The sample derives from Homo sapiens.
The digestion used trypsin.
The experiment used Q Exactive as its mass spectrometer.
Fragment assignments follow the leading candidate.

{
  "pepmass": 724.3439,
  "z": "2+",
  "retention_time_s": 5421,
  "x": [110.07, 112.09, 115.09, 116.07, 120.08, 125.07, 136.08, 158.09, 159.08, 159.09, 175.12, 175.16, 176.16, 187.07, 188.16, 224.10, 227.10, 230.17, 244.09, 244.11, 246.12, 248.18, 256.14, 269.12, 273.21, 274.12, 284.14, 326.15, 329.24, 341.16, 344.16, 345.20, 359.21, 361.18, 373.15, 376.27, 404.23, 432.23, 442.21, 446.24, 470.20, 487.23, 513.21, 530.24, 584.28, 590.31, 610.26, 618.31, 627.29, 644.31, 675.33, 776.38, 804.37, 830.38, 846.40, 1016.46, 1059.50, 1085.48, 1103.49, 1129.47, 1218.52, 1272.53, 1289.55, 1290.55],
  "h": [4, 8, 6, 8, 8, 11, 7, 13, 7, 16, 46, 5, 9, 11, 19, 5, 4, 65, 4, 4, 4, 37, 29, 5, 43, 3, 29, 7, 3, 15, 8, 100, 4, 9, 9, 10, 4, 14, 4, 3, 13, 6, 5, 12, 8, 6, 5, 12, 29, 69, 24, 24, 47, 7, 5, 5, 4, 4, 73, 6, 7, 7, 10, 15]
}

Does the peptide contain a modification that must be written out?
Yes; a TMT 6/10/11-plex tag on the N-terminus and deamidation on N1.

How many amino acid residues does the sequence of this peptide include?
10 residues long.

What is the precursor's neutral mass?
The neutral mass is 1446.673 Da, from (m/z − 1.00728) × 2.

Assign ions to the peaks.
mz,ion
175.12,y1
361.18,y3
644.31,y5
830.38,y7
1016.46,y8
1103.49,y9
345.20,b1
432.23,b2
618.31,b3
675.33,b4
804.37,b5
158.09,y1-NH3
344.16,y3-NH3
530.24,y4-NH3
627.29,y5-NH3
1085.48,y9-H2O
404.23,a2
590.31,a3
776.38,a5
159.08,int(GE-CO)
187.07,int(GE)
227.10,int(EP)
244.11,int(WG)
246.12,int(SW-CO)
256.14,int(PW-CO)
274.12,int(SW)
284.14,int(PW)
341.16,int(PWG)
373.15,int(WGE)
470.20,int(WGEP)
112.09,imm. R-NH3
159.09,imm. W
230.17,intact tag

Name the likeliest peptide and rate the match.
[TMT6plex]-N[Deamidated]SWGEPWGER, high, 99%

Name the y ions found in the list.
y1, y3, y5, y7, y8 and y9.